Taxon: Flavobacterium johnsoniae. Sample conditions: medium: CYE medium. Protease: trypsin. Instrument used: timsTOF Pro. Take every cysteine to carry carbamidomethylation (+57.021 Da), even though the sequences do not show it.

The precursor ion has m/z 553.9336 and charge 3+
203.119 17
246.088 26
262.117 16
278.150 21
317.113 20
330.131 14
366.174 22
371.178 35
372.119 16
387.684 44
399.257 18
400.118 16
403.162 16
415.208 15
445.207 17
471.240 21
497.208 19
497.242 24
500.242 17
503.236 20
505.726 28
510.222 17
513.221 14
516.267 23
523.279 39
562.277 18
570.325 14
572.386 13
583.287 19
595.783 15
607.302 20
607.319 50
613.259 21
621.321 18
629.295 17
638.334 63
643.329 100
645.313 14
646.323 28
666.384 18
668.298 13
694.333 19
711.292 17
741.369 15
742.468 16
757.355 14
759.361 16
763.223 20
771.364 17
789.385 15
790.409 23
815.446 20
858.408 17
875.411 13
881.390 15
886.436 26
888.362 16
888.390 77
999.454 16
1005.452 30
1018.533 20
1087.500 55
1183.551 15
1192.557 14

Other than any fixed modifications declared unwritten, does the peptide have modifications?
No reportable modification.

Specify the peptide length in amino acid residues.
Length: 14 residues.

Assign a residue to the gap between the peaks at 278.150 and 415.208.
Subtraction gives 137.058, which matches the residue mass of histidine (H) (137.059).

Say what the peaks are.
  278.150 y2
  371.178 b3
  387.684 y6(2+)
  399.257 int IVVS
  415.208 y3
  595.783 y10(2+)
  638.334 b6-H2O
  643.329 y5
  645.313 y11(2+)
  741.369 y13-H2O(2+)
  757.355 b13(2+)
  875.411 y7
  886.436 b8
  999.454 b9-H2O

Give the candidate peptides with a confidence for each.
CPIVVSETMVEHMK (0.99)